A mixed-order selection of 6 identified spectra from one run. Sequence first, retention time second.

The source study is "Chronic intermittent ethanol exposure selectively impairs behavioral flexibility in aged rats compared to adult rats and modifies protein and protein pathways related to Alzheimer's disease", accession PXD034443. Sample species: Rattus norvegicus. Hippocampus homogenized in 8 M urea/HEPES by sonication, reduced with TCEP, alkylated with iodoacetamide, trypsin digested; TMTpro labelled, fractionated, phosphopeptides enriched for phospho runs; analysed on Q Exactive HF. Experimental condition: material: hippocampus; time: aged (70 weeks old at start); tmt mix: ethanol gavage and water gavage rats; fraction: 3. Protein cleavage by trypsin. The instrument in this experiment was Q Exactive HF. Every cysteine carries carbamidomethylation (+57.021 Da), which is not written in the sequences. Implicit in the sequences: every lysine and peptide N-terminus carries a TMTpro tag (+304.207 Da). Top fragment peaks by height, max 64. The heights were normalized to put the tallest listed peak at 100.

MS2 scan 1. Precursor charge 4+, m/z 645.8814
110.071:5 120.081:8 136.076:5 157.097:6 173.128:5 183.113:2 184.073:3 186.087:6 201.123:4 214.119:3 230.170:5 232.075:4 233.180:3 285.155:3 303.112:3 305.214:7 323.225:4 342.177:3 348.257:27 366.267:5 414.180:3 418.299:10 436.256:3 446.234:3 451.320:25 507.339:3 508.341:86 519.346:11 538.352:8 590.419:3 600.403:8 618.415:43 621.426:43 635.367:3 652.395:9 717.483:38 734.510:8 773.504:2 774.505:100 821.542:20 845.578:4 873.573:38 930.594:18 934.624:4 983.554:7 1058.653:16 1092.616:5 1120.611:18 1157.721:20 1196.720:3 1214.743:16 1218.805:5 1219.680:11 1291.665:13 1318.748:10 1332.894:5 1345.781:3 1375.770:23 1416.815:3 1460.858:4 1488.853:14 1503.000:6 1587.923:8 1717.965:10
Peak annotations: y1+ (451.320) | y2+ (538.352) | y3+ (652.395) | b6+ (983.554) | b7+ (1120.611) | b8+ (1219.680) | b9+ (1318.748) | b10+ (1375.770) | b11+ (1488.853) | b12+ (1587.923) | y3-NH3+ (635.367) | a7+ (1092.616) | a11+ (1460.858) | H immonium (110.071) | F immonium (120.081) | intact tag (305.214)
Match: FGLVFDHVVGIVEVINSK (99%)
Recorded at 103.3 min

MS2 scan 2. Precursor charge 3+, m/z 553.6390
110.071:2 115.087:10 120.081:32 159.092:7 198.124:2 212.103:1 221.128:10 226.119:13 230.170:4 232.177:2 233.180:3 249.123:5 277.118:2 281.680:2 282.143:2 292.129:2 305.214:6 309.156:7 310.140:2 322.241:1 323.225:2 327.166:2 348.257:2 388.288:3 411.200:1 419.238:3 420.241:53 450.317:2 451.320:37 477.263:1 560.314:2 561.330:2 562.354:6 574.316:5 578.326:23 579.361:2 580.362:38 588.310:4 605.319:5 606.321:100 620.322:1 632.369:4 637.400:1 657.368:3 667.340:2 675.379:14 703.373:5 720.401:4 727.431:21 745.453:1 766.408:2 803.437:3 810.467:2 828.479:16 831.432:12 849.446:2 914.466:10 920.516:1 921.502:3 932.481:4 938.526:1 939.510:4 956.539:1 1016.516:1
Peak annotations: y1+ (451.320) | y2+ (580.362) | y3+ (727.431) | y4+ (828.479) | y5+ (956.539) | b1+ (420.241) | b2+ (606.321) | b3+ (703.373) | b4+ (831.432) | b5+ (932.481) | y2-H2O+ (562.354) | y2-H2O++ (281.680) | y4-H2O+ (810.467) | y5-H2O+ (938.526) | y5-NH3+ (939.510) | b2-H2O+ (588.310) | b5-H2O+ (914.466) | a2+ (578.326) | a3+ (675.379) | a4+ (803.437) | int PQ-CO (198.124) | int TF-CO (221.128) | int PQ (226.119) | int TF (249.123) | int FE (277.118) | int PQT-H2O (309.156) | int PQT (327.166) | F immonium (120.081) | W immonium (159.092) | intact tag (305.214)
Match: DWPQTFEK (99%)
Recorded at 66.3 min

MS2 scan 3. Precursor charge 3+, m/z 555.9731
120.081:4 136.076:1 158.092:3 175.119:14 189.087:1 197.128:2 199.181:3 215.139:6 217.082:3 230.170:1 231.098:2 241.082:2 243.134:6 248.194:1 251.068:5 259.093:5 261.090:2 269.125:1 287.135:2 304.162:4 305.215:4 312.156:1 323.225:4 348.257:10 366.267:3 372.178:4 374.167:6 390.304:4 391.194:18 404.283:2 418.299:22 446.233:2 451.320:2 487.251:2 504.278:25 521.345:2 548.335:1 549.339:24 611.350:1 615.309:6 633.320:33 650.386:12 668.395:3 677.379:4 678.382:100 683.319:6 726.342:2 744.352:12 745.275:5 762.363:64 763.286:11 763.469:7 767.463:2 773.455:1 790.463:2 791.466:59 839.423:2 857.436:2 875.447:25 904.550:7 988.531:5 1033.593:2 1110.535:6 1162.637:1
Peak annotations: y1+ (175.119) | y2+ (304.162) | y3+ (391.194) | y4+ (504.278) | y5+ (633.320) | y6+ (762.363) | y7+ (875.447) | y8+ (988.531) | b1+ (418.299) | b2+ (549.339) | b3+ (678.382) | b4+ (791.466) | b5+ (904.550) | b6+ (1033.593) | b7+ (1162.637) | y1-NH3+ (158.092) | y2-NH3+ (287.135) | y3-NH3+ (374.167) | y4-NH3+ (487.251) | y5-H2O+ (615.309) | y6-H2O+ (744.352) | y7-H2O+ (857.436) | b4-H2O+ (773.455) | a1+ (390.304) | a2+ (521.345) | a3+ (650.386) | a4+ (763.469) | int SE-CO (189.087) | int EL-CO (215.139) | int SE (217.082) | int EE-CO (231.098) | int EE-H2O (241.082) | int EL (243.134) | int EE (259.093) | int ME (261.090) | int LEE (372.178) | intact tag (305.215)
Match: LMELLEEISER (99%)
Recorded at 103.7 min

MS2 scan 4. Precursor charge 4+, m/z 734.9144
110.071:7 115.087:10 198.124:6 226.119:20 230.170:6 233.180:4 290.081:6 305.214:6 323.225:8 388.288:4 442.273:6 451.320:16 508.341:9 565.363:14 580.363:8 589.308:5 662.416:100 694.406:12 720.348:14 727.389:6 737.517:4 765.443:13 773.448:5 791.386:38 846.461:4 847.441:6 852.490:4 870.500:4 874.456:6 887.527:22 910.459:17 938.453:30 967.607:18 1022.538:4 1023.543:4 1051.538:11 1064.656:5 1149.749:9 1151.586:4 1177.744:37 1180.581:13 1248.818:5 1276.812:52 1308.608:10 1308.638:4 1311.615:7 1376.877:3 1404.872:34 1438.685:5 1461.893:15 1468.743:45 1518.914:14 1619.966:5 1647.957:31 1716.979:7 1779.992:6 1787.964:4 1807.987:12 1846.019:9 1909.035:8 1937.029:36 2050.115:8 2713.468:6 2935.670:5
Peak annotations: y1+ (451.320) | y2+ (508.341) | y3+ (565.363) | y4+ (662.416) | y6+ (887.527) | b1+ (737.517) | b3+ (967.607) | b4+ (1064.656) | b5+ (1177.744) | b6+ (1276.812) | b7+ (1404.872) | b8+ (1461.893) | b9+ (1518.914) | b10+ (1647.957) | b11+ (1807.987) | b12+ (1937.029) | b13+ (2050.115) | y5-NH3+ (773.448) | y6-NH3+ (870.500) | a5+ (1149.749) | a6+ (1248.818) | a7+ (1376.877) | a10+ (1619.966) | a11+ (1779.992) | a12+ (1909.035) | int PQ-CO (198.124) | int PQ (226.119) | int EC (290.081) | intact tag (305.214)
Match: KTEPLVQGGECELPQPGGK (99%)
Probable second peptide in the scan: HM(ox)MAFIEQEANEK (3+), giving y2+ (580.363) | b2+ (589.308) | y3+ (694.406) | b3+ (720.348) | y4+ (765.443) | b4+ (791.386) | b5+ (938.453) | y6+ (1022.538) | b6+ (1051.538) | y7+ (1151.586) | b7+ (1180.581) | b8+ (1308.638)
Recorded at 56.8 min

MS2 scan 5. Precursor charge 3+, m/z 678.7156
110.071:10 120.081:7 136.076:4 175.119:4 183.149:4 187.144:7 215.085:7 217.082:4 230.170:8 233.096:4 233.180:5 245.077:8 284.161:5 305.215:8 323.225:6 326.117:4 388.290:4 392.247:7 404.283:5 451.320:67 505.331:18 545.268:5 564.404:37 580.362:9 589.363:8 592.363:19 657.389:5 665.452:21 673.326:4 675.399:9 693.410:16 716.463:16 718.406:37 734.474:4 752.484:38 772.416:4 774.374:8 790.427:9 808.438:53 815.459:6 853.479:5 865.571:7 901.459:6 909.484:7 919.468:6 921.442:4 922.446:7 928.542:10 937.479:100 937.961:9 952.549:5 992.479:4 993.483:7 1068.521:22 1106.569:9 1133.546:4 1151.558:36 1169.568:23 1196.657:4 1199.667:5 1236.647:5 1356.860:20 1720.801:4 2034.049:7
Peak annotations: y1+ (451.320) | y2+ (564.404) | y3+ (665.452) | y4+ (752.484) | y5+ (865.571) | b1+ (392.247) | b2+ (505.331) | b3+ (592.363) | b4+ (693.410) | b5+ (808.438) | b6+ (937.479) | b7+ (1068.521) | b8+ (1169.568) | y4-H2O+ (734.474) | b4-H2O+ (675.399) | b5-H2O+ (790.427) | b6-H2O+ (919.468) | b8-H2O+ (1151.558) | a6+ (909.484) | int MT-H2O (215.085) | int TD (217.082) | int MT (233.096) | int DE (245.077) | intact tag (305.215)
Match: SISTDEMTLSTLK (99%)
Probable second peptide in the scan: VANEPILAFTQGSPER (3+), giving y1+ (175.119) | y5+ (545.268) | b3+ (589.363) | y6+ (673.326) | b4+ (718.406) | y7+ (774.374) | b5+ (815.459) | y8+ (921.442) | b6+ (928.542) | y9+ (992.479)
Recorded at 76.0 min

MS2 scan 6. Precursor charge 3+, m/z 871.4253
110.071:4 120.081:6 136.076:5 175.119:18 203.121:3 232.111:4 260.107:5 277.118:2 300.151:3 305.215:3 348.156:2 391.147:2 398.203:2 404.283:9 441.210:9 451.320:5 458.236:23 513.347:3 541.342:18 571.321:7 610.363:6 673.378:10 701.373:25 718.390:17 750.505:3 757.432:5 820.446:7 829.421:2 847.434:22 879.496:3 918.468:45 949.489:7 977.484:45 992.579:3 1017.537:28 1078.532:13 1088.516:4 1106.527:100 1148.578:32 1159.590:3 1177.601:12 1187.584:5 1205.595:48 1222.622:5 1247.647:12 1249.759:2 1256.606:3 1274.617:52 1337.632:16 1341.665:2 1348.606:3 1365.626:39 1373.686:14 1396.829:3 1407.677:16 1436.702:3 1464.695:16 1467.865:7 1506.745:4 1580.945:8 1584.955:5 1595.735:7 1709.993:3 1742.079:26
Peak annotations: y1+ (175.119) | y4+ (458.236) | y5+ (571.321) | y6+ (718.390) | y7+ (847.434) | y8+ (918.468) | y9+ (1017.537) | y10+ (1148.578) | y11+ (1247.647) | y12+ (1407.677) | y13+ (1506.745) | b1+ (404.283) | b2+ (541.342) | b3+ (701.373) | b5+ (977.484) | b6+ (1106.527) | b7+ (1205.595) | b8+ (1365.626) | b9+ (1464.695) | b10+ (1595.735) | y4-NH3+ (441.210) | y7-H2O+ (829.421) | b6-H2O+ (1088.516) | b7-H2O+ (1187.584) | a2+ (513.347) | a3+ (673.378) | a5+ (949.489) | a6+ (1078.532) | a7+ (1177.601) | a8+ (1337.632) | a9+ (1436.702) | int VC-CO (232.111) | int VC (260.107) | int FE (277.118) | int AEF (348.156) | int CVM (391.147) | H immonium (110.071) | F immonium (120.081) | intact tag (305.215)
Match: VHCFEEVCVMVAEFIPADR (99%)
Recorded at 95.2 min